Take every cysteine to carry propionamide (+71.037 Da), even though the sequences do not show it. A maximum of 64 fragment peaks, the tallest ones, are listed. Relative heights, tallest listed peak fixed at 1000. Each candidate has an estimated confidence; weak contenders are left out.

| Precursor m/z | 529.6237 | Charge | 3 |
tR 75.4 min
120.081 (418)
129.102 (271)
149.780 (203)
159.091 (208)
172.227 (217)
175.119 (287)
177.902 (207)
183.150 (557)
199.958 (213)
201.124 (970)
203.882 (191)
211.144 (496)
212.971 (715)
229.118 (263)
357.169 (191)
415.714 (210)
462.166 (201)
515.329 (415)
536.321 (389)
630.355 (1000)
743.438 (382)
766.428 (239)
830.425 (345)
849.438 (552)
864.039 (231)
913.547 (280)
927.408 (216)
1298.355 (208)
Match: AM[+15.9949]DQLVGLLDVQLR [probable]
Mods: oxidation on M2
Elemental formula: C68H119N19O22S
Mass error: -0.3 ppm
Cleavages seen: 6 of 13
Protein: Adhesion G protein-coupled receptor L3 (ADGRL3, O97827)
Protein positions: 662-675
Organism: Bos taurus
Marked peaks: 630.355: y5 | 515.329: y4 | 743.438: y6 | 175.119: y1 | 913.547: y8 | 462.166: b4

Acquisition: Derived from Bos taurus. Conditions of this sample: strain: German Holstein; material: kidney cortex and medulla; medium: total mixed ration, 15% crude protein. The digestion used trypsin. The instrument used was Q Exactive HF.